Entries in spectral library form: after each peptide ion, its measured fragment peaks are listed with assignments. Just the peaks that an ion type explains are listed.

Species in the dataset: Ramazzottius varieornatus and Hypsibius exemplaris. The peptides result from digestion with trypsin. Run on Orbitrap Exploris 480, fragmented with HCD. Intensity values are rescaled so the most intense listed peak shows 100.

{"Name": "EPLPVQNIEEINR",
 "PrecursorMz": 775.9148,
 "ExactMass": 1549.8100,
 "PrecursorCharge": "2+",
 "data": [[1324.714, 14, "y11"], [1211.638, 100, "y10"], [1114.591, 17, "y9"], [1015.519, 71, "y8"], [998.492, 22, "y8-NH3"], [997.500, 8, "y8-H2O"], [887.460, 39, "y7"], [773.422, 17, "y6"], [662.866, 6, "y11^2"], [660.329, 28, "y5"], [606.323, 69, "y10^2"], [597.810, 18, "y10-NH3^2"], [552.317, 6, "internal-PVQNI"], [531.288, 15, "y4"], [518.299, 10, "b5-H2O"], [402.244, 8, "y3"], [325.186, 14, "internal-PVQ"], [289.161, 9, "y2"], [227.104, 10, "b2"], [209.092, 7, "b2-H2O"], [199.108, 14, "a2"]]}
Posterior probability: 0.99

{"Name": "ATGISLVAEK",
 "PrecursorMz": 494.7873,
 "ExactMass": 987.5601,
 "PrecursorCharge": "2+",
 "data": [[917.529, 11, "y9"], [816.486, 100, "y8"], [759.468, 15, "y7"], [646.379, 88, "y6"], [628.370, 5, "y6-H2O"], [559.343, 15, "y5"], [446.261, 24, "y4"], [371.233, 10, "y7-H2O^2"], [347.193, 43, "y3"], [329.183, 8, "y3-H2O"], [300.195, 9, "internal-SLV"], [276.156, 14, "y2"], [258.145, 21, "y2-H2O"], [212.104, 42, "b3-H2O"], [201.123, 6, "internal-IS"], [173.129, 7, "internal-IS-CO"], [173.092, 38, "b2"], [171.112, 6, "internal-GI"], [155.081, 21, "b2-H2O"], [147.113, 30, "y1"], [145.097, 72, "a2"], [143.118, 26, "internal-GI-CO"], [130.086, 20, "y1-NH3"], [129.103, 18, "y1-H2O"]]}
Posterior probability: 0.99